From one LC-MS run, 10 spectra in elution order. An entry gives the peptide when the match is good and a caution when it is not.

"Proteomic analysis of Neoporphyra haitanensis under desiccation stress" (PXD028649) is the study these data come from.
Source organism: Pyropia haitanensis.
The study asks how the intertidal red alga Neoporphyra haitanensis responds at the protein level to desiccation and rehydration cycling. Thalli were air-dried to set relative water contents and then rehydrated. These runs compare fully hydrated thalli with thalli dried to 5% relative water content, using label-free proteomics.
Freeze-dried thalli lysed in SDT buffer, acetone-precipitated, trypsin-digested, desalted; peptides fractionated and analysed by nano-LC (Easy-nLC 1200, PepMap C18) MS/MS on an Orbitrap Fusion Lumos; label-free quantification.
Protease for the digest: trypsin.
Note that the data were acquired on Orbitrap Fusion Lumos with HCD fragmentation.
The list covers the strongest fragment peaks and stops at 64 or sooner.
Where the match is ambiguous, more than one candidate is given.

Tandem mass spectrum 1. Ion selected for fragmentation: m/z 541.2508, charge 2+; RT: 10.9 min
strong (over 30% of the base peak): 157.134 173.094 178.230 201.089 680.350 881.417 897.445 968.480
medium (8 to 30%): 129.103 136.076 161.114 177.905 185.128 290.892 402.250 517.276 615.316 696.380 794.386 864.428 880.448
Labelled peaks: {"y3 +LNR": 402.250, "y4 +D": 517.276, "y6 +NY": 794.386, "y7 +S": 881.417, "b2 +AE": 201.089, "a2": 173.094, "Imm-Y": 136.076}
Best match: AESNYDLNR
Estimated probability: 90%
Mods: none | Error: +3.2 ppm | Matched intensity: 36%

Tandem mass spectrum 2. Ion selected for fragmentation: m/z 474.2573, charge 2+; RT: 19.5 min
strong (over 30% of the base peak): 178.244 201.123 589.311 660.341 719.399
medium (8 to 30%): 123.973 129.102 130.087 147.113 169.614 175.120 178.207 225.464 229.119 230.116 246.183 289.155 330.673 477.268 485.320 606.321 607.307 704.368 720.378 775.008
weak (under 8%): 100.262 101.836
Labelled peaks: {"y1 +K": 147.113, "y2 +V": 246.183, "y5 +GSS": 477.268, "y6 +E": 606.321, "y7 +L": 719.399, "b2 +DI": 229.119, "y1-18": 129.102, "y1-17": 130.087, "a2": 201.123}
Best match: DILEGSSVK
Estimated probability: 90%
Mods: none | Error: +3.1 ppm | Matched intensity: 42%

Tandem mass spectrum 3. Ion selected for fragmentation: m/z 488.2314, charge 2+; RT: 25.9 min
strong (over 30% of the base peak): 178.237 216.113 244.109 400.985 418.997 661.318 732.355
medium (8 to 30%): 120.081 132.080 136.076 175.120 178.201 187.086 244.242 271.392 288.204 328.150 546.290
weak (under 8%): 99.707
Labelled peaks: {"y1 +R": 175.120, "y2 +L": 288.204, "y4 +EE": 546.290, "y5 +D": 661.318, "y6 +A": 732.355, "b2 +GW": 244.109, "a2": 216.113}
Best match: GWADEELR
Estimated probability: 90%
Mods: none | Error: +2.5 ppm | Matched intensity: 46%

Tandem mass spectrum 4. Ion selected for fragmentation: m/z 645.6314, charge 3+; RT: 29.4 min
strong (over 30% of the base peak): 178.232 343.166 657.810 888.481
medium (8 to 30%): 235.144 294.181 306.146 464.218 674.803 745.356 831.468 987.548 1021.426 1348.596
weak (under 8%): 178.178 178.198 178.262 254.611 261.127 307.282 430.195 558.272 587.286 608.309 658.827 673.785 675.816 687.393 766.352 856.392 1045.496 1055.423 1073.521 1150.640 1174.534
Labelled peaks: none made
Best match: unidentified

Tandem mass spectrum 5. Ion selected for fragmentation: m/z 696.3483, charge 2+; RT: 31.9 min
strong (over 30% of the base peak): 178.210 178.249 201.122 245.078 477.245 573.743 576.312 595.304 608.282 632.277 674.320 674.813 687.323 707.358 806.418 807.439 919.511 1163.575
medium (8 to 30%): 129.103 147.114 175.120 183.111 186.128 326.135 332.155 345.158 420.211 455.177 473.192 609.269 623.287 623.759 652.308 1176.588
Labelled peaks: {"y1 +R": 175.120, "y5": 477.245, "y6 +V": 576.312, "y7 +M": 707.358, "y8 +V": 806.418, "y9 +I": 919.511, "y11 +DE": 1163.575, "b4": 473.192, "b3-18": 326.135, "b4-18": 455.177, "a2": 201.122}
Best match: EVDEIVMVGGSTR
Estimated probability: 99%
Mods: none | Error: +4.2 ppm | Matched intensity: 39%

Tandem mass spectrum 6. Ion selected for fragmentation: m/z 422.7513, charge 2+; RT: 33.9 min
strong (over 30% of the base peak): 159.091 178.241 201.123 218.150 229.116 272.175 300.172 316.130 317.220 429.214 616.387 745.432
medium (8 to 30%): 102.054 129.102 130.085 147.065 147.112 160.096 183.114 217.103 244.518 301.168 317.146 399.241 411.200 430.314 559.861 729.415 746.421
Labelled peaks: {"y1 +K": 147.112, "y2 +A": 218.150, "y3 +V": 317.220, "y5 +WL": 616.387, "y6 +E": 745.432, "b2 +VE": 229.116, "y1-18": 129.102, "y1-17": 130.085, "a2": 201.123, "internal-WL-28": 272.175, "internal-WL": 300.172, "internal-EW": 316.130, "internal-WLV": 399.241, "internal-EWL": 429.214, "Imm-E": 102.054, "Imm-W": 159.091}
Best match: VEWLVAK
Estimated probability: 85%
Mods: none | Error: +3.1 ppm | Matched intensity: 76%

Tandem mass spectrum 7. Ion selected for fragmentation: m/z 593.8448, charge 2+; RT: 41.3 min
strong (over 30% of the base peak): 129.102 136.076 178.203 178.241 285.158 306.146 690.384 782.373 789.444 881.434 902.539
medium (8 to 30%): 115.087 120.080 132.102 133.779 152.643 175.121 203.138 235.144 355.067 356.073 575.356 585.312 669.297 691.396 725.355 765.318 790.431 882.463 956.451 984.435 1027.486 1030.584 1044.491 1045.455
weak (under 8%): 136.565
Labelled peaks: {"y1 +R": 175.121, "y5": 575.356, "y6 +D": 690.384, "y7 +V": 789.444, "y8 +L": 902.539, "b3 +GVQ": 285.158, "a2": 129.102}
Best match: GVQLVDIVSTR
Estimated probability: 98%
Mods: none | Error: +2.8 ppm | Matched intensity: 23%

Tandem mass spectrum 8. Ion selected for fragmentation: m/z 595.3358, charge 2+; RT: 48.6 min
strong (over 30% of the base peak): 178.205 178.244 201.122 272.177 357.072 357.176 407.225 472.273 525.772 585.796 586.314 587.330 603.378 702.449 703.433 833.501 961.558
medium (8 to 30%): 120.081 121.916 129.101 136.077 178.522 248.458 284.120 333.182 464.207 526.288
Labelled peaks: {"y5": 603.378, "y6 +V": 702.449, "y7 +M": 833.501, "y8 +Q": 961.558, "b3 +DLQ": 357.176, "y8-18^2": 472.273, "a2": 201.122}
Best match: DLQMVTITLR
Estimated probability: 90%
Mods: none | Error: +2.9 ppm | Matched intensity: 38%

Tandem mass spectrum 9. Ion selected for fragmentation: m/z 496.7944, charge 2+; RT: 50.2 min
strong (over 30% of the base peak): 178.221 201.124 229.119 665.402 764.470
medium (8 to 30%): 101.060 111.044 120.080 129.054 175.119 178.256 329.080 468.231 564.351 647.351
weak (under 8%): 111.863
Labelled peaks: {"y1 +R": 175.119, "y4 +LLY": 564.351, "y5 +T": 665.402, "y6 +V": 764.470, "b2 +DI": 229.119, "a2": 201.124}
Best match: DIVTLLYR
Estimated probability: 90%
Mods: none | Error: +4.0 ppm | Matched intensity: 62%

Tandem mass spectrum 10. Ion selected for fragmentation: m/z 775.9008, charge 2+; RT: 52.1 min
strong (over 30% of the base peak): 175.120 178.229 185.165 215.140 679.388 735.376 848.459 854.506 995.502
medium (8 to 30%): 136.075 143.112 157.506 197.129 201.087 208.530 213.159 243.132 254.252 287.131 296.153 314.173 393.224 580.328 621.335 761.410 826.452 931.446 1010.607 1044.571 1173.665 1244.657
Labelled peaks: {"y1 +R": 175.120, "y3 +FA": 393.224, "y5 +EV": 621.335, "y6 +N": 735.376, "y7 +L": 848.459, "y8 +M[Oxidation]": 995.502, "b2 +EI": 243.132, "b3 +A": 314.173, "y11-64": 1244.657, "a2": 215.140}
Best match: EIAELM[Oxidation]LNEVFAR
Estimated probability: 99%
Mods: oxidation on M6 | Error: +3.9 ppm | Matched intensity: 35%